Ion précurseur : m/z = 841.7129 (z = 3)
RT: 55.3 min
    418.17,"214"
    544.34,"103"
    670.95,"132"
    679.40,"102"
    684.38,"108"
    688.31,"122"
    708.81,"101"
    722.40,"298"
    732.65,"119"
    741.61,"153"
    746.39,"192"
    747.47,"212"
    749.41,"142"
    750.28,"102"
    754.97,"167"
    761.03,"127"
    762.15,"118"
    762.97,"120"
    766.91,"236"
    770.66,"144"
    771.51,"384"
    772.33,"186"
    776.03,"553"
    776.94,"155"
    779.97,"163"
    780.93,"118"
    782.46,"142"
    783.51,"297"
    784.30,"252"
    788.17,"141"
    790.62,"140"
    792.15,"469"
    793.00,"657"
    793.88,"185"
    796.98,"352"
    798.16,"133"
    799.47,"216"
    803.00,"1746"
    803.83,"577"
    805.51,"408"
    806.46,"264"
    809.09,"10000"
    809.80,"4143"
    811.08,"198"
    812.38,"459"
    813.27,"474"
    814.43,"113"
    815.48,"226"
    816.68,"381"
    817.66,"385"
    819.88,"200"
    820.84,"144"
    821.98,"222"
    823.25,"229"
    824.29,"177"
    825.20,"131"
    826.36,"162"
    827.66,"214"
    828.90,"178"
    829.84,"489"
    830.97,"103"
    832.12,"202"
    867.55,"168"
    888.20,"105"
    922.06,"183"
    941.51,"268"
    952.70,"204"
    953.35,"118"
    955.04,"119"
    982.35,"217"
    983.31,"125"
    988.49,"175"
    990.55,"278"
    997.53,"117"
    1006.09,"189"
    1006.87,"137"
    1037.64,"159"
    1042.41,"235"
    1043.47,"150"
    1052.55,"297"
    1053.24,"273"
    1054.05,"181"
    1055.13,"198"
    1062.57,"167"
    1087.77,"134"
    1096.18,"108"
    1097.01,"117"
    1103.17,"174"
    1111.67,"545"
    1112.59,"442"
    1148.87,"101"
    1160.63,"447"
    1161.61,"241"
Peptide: GMIIEHEGDRPAS[Phospho]KTEIEMDGK - 60% or GMIIEHEGDRPASKT[Phospho]EIEMDGK - 30%
The peaks do not settle the modification site.
Measured neutral mass: 2522.117 Da
Ion assignments (first sequence):
722.40,y13-H3PO4^2
771.51,y13^2
803.00,b15-H3PO4^2
809.09,p-H3PO4^3
941.51,y17-H3PO4^2
982.35,b9
983.31,b9 M+1
990.55,y17^2
1160.63,b20^2

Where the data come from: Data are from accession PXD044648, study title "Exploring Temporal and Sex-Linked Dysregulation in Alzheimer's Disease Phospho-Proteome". Species: Mus musculus. Proteins were proteolysed with trypsin. Instrument: LTQ Orbitrap Elite, CID. Fragment masses are of low resolution, good to about 0.5 m/z.